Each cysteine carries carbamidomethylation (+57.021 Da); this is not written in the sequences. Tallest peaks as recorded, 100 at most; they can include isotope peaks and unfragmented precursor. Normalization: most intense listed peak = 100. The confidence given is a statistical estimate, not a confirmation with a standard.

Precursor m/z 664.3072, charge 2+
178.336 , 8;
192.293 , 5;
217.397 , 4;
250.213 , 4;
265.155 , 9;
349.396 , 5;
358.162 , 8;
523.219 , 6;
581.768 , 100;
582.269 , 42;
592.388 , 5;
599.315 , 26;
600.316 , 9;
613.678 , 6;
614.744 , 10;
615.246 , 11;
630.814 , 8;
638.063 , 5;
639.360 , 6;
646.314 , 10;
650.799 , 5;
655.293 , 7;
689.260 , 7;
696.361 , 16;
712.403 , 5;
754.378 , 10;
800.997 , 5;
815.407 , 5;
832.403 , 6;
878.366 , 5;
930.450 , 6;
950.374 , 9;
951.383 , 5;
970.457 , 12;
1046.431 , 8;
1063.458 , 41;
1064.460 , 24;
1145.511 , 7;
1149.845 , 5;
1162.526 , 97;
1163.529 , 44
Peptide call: DLESEDNFLVF (99%)
Formula: C60H86N12O22; Share of listed intensity explained: 46%; Bonds covered: 6 of 10; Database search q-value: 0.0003; Precursor neutral mass: 1326.600 Da
Assigned peaks: y2 (265.16), b3 (358.16), b6 (689.26), y6 (754.38), b8 (950.37), b8 M+1 (951.38), y8 (970.46), b9-NH3 (1046.43), b9 (1063.46), b9 M+1 (1064.46), b10-NH3 (1145.51), b10 (1162.53), b10 M+1 (1163.53)

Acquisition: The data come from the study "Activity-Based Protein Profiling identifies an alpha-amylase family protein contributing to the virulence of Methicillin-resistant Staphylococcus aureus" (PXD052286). Organism of origin: Staphylococcus aureus. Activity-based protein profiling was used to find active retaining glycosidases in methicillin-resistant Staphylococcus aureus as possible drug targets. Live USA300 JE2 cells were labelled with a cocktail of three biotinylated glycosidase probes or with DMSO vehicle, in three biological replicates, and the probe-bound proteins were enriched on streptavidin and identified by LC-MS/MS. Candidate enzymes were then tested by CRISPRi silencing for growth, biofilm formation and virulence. Recorded for this sample: strain: USA300 JE2; material: cells; medium: tryptic soy agar with 100 mM MgCl2; time: 24 h growth; extract: streptavidin enrichment of probe-labelled proteins. Digestion of the proteins employed trypsin. Data were collected with CID fragmentation on LTQ Orbitrap.